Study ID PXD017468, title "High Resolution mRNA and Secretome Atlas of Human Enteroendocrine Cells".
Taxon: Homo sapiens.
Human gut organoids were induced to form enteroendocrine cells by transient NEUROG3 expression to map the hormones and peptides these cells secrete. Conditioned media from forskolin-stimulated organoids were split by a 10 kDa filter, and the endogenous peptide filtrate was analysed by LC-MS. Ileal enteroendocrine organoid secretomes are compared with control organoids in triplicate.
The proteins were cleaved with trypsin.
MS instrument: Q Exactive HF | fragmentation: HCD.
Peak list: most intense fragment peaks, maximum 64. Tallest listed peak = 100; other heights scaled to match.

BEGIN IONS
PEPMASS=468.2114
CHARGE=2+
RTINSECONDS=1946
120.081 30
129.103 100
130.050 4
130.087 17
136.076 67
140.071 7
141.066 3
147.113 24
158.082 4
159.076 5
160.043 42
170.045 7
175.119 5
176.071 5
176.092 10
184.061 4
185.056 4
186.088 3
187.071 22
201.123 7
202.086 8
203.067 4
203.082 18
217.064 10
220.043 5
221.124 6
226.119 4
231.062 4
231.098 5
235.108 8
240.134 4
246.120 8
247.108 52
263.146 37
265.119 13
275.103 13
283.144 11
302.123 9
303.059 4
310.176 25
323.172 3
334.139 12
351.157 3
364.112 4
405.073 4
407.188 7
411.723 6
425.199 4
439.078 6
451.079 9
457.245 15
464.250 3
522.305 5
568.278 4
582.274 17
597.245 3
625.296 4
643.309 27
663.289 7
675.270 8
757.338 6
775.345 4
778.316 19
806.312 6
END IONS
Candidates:
1. EYGEFYK (good, 95%)
Monoisotopic mass: 934.4072 Da | Precursor error: +1.1 ppm | Precursor neutral mass: 934.408 Da | Residues whose order the peaks leave open: E1-Y2, G3-E4
Fragment ions: 147.113 y1 | 310.176 y2 | 457.245 y3 | 643.309 y5 | 129.103 y1-18 | 130.087 y1-17 | 568.278 y4-18 | 625.296 y5-18 | 275.103 b2-18 | 265.119 a2 | 334.139 GEF internal | 120.081 imm. F | 136.076 imm. Y